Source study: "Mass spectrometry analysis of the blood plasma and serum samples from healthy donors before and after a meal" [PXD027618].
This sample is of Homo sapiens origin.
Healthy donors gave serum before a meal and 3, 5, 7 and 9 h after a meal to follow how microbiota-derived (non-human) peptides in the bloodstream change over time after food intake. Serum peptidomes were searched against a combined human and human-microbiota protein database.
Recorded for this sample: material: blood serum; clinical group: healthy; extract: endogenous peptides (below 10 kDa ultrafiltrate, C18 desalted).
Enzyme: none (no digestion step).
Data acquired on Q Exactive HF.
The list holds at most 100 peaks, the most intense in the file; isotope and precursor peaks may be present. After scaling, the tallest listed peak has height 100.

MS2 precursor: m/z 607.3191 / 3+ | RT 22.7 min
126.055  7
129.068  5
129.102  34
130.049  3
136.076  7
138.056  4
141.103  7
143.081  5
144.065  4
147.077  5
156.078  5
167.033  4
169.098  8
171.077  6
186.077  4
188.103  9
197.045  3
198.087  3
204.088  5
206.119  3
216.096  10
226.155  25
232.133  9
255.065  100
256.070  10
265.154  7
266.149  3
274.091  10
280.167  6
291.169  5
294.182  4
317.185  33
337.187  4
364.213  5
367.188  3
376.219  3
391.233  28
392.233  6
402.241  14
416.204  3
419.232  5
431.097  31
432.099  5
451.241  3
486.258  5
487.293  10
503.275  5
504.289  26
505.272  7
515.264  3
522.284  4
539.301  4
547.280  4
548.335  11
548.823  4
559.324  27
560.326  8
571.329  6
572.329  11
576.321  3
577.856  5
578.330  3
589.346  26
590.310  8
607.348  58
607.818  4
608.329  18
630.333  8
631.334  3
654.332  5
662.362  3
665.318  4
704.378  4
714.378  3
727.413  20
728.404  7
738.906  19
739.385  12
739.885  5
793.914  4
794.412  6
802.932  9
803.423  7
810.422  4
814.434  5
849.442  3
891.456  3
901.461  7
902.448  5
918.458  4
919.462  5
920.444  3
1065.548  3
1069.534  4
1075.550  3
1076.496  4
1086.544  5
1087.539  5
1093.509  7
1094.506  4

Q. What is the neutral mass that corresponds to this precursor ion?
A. With 1.00728 as the proton mass, (m/z − 1.00728) × 3 = 1818.935 Da.

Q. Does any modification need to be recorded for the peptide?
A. No reportable modification.

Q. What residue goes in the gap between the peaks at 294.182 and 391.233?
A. Difference 97.051, in line with proline (P) (residue mass 97.053).

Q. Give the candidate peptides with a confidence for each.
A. NTQPRGPPASSPAPAPKF (0.99)

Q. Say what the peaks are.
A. 391.233 y3; 559.324 y5; 727.413 y7; 738.906 y15++; 216.096 b2; 802.932 y16++; 188.103 a2; 560.326 y5 iso1; 803.423 y16++ iso1; 901.461 y9; 1093.509 b11; 728.404 y7 iso1; 280.167 y5++; 392.233 y3 iso1; 794.412 y16-NH3++; 902.448 b9-NH3; 364.213 y7++; 919.462 b9; 814.434 y8; 654.332 b6; 1069.534 y11; 793.914 y16-H2O++; 337.187 int(PAPA); 294.182 y2; 547.280 b11++; 1076.496 b11-NH3; 1094.506 b11 iso1; 576.321 int(PRGPPA); 266.149 int(PPA); 198.087 b2-H2O; 416.204 b8-NH3++; 1065.548 a11; 1075.550 b11-H2O; 451.241 y9++; 367.188 b7-H2O++

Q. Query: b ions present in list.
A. b2, b6, b9 and b11.